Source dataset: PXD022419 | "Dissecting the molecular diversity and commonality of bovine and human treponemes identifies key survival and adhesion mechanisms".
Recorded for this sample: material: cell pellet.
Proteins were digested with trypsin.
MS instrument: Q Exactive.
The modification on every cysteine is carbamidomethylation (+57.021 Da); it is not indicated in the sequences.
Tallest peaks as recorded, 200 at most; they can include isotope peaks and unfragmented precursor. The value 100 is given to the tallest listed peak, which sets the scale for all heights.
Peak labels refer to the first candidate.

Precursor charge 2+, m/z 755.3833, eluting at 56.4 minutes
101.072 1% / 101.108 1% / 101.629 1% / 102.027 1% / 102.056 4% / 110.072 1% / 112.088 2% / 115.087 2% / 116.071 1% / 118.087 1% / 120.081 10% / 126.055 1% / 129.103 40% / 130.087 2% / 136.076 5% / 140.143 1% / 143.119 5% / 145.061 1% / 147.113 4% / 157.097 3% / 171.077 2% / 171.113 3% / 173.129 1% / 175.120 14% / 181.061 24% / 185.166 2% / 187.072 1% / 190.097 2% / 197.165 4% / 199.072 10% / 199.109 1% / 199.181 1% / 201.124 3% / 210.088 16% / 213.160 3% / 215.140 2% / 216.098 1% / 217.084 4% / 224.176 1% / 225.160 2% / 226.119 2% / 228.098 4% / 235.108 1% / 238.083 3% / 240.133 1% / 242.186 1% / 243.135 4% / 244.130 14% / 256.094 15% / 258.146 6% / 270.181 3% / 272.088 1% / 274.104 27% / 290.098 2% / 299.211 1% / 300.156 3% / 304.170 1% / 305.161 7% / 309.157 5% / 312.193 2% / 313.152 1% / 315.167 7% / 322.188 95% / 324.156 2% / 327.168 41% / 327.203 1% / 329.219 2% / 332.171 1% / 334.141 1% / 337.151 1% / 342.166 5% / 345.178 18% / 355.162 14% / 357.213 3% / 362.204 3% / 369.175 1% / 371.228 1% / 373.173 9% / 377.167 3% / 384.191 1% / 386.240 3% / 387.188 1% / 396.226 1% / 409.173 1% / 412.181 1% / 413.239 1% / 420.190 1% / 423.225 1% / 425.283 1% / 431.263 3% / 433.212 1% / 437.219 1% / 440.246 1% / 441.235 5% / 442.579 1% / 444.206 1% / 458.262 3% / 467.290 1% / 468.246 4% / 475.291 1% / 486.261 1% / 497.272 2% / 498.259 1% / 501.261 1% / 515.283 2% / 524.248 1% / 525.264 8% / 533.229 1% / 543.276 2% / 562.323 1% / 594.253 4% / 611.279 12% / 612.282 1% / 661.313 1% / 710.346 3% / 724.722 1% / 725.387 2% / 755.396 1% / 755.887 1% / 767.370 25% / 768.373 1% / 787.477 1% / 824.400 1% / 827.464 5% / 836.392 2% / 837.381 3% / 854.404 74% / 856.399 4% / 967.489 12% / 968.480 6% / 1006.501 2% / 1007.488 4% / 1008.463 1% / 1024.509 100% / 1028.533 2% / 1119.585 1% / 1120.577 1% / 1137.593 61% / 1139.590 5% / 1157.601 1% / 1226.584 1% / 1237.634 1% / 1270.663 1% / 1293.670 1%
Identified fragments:
175.120  y1
322.188  y2
437.219  y3
524.248  y4
611.279  y5
710.346  y6
767.370  y7
384.191  y7 2+
854.404  y8
967.489  y9
1024.509  y10
1137.593  y11
217.084  b2
274.104  b3
373.173  b4
486.261  b5
543.276  b6
305.161  y2-NH3
420.190  y3-NH3
594.253  y5-NH3
836.392  y8-H2O
837.381  y8-NH3
1006.501  y10-H2O
1007.488  y10-NH3
1119.585  y11-H2O
199.072  b2-H2O
256.094  b3-H2O
355.162  b4-H2O
468.246  b5-H2O
525.264  b6-H2O
725.387  b8-H2O
102.056  a1
345.178  a4
458.262  a5
515.283  a6
129.103  GV-CO internal
143.119  LG-CO internal
145.061  SG internal
157.097  GV internal
171.113  LG internal
173.129  IS-CO internal
185.166  VL-CO internal
201.124  IS internal
213.160  VL internal
226.119  SGV-H2O internal
240.133  GIS-H2O internal
244.130  SGV internal
258.146  GIS internal
270.181  GVL internal
272.088  SSD-H2O internal
290.098  SSD internal
315.167  GISG internal
327.203  GVLG internal
357.213  SGVL internal
371.228  LGIS internal
112.088  imm. R-NH3
120.081  imm. F
612.282  y5 isotope
768.373  y7 isotope
Proposed sequence: ESGVLGISGVSSDFR
Certainty: 0.99
Modified residues: none; Chemical formula: C64H104N18O24; Error: +3.3 ppm; Share of listed intensity explained: 74%; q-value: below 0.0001; Observed mass: 1508.752 Da